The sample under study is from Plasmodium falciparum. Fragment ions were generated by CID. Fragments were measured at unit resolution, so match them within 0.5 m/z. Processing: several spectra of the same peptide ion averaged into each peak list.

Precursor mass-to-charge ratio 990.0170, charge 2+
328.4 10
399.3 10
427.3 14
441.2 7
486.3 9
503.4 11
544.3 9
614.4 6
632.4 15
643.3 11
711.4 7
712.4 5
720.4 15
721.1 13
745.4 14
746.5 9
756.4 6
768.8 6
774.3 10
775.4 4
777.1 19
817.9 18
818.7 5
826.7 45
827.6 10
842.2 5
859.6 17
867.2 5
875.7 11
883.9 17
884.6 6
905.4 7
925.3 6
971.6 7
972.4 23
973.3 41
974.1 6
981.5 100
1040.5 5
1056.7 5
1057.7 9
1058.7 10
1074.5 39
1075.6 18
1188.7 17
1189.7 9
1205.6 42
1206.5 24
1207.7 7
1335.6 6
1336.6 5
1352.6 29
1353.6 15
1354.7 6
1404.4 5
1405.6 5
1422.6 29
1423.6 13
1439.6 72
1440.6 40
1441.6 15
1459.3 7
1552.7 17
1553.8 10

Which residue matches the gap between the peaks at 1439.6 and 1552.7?
Peak-to-peak difference 113.1; matches leucine or isoleucine (L/I), residue mass 113.1.

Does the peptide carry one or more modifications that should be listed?
No, nothing to report.

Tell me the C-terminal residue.
Lysine, K.

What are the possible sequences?
* IVDVISFMNTNLENNKK, 99%

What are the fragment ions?
ion	m/z
a4	399.3
b4	427.3
y4-NH3	486.3
y4	503.4
y5-H2O	614.4
y5	632.4
y12-H2O 2+	711.4
y12 2+	720.4
y6	745.4
b7-H2O	756.4
b7	774.3
b7 M+1	775.4
y13 2+	777.1
y14 2+	826.7
y7	859.6
y15 2+	883.9
b8	905.4
y9	1074.5
y9 M+1	1075.6
y10	1205.6
y10 M+1	1206.5
y11-NH3	1335.6
y11-NH3 M+1	1336.6
y11	1352.6
y11 M+1	1353.6
y12-NH3	1422.6
y12-NH3 M+1	1423.6
y12	1439.6
y12 M+1	1440.6
y13	1552.7
y13 M+1	1553.8

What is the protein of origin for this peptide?
Adenylosuccinate synthetase (Adss, Q8IDF6), residues 209 to 225.

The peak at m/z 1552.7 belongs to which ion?
The ion at m/z 1552.7 is y13, corresponding to the last 13 residues (ISFMNTNLENNKK), charge 1+.